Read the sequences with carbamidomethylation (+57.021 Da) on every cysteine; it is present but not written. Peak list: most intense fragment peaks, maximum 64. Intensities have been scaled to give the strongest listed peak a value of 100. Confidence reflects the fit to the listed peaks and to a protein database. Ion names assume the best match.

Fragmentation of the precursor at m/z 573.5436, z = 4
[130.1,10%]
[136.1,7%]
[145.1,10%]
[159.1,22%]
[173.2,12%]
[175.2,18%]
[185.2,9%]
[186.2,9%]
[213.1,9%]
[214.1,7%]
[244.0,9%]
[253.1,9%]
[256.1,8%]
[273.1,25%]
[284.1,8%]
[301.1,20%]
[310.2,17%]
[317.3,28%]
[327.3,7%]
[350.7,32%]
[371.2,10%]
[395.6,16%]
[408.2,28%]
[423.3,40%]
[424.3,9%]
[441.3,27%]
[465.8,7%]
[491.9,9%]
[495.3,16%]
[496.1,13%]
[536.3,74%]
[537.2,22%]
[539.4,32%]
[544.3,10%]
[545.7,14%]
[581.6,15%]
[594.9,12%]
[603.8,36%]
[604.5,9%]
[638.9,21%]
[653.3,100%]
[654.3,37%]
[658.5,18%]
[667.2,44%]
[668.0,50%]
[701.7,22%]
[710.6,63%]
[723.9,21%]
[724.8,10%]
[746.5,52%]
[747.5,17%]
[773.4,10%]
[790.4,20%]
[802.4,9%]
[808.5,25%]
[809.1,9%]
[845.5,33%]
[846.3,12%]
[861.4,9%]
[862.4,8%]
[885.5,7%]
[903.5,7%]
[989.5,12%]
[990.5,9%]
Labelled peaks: y1 (175.2); y3 (441.3); y5 (653.3); y5++ (327.3); y6 (790.4); y7 (861.4); y9 (989.5); y9++ (495.3); y11++ (581.6); y12++ (638.9); y13++ (667.2); y14++ (723.9); b2 (253.1); b3 (310.2); b4 (423.3); b5 (536.3); b6++ (317.3); b7 (746.5); b8 (845.5); y15++ or y6-NH3 (773.4); b5 13C (537.2); y5 13C (654.3); b7 13C (747.5); b8 13C (846.3); y9 13C (990.5)
Proposed peptide: DHGLLPIVIGDATGAAHPDHER
Estimated probability: 99%
Other possibilities: none
Chemical formula: C99H155N31O32 | Theoretical neutral mass: 2290.1454 Da | Error: -0.1 ppm | Intensity explained: 51% | Observed mass: 2290.145 Da

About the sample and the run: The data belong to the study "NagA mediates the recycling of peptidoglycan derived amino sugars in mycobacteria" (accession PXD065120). This one is from Mycolicibacterium smegmatis. Digestion: trypsin. The instrument was Orbitrap Fusion. MS2 resolution: low (0.5 m/z tolerance).